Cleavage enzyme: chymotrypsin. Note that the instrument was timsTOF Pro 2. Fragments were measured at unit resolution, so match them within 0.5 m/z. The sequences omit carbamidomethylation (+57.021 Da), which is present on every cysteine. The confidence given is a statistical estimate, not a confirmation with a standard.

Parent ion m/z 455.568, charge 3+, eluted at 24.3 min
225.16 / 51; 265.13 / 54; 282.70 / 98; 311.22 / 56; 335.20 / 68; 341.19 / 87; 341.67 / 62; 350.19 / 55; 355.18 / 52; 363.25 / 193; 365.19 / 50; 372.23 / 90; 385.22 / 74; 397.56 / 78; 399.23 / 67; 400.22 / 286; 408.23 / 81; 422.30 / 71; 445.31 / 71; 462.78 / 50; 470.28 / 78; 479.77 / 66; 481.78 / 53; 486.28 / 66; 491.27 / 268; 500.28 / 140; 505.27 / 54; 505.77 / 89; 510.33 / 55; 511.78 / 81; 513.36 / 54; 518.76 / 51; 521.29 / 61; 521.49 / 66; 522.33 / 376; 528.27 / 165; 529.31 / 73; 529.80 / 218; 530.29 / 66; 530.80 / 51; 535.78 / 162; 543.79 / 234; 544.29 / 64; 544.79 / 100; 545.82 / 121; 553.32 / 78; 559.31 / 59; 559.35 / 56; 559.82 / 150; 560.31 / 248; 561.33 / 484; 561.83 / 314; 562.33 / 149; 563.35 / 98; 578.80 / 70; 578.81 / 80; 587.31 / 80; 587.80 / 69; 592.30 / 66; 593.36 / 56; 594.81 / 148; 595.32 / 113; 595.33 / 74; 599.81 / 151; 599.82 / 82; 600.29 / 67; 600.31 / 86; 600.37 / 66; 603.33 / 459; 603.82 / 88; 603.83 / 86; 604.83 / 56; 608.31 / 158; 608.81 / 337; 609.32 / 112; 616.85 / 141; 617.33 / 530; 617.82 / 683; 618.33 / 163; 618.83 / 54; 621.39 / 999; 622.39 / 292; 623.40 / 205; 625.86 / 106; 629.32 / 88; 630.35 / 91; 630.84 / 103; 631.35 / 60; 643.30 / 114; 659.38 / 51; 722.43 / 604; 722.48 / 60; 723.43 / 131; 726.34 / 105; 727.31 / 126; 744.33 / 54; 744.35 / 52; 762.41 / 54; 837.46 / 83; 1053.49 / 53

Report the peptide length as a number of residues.
11 residues in total.

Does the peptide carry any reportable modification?
No reportable modification.

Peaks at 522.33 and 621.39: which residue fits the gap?
Peak-to-peak difference 99.06; matches valine (V), residue mass 99.07.

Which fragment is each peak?
y4 = 522.33, y5 = 621.39, y5^2 = 311.22, y6 = 722.43, y7 = 837.46, y9^2 = 561.33, b3 = 400.22, b4 = 528.27, b5 = 643.30, b6 = 744.33, b7^2 = 422.30, b9^2 = 543.79, b10^2 = 617.33, y4-17 = 505.27, b6-18 = 726.34, b8-18^2 = 491.27, b10-18^2 = 608.31, a3 = 372.23, b8^2 or a4 = 500.28, b4 13C = 529.31, y5 13C = 622.39

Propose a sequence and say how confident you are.
DQRQDTVRSFL (99%)

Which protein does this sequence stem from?
Tubulin-folding cofactor B (TBCB, Q99426), residues 115 to 125.

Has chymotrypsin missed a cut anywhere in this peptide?
Yes; the enzyme missed 1, after F10.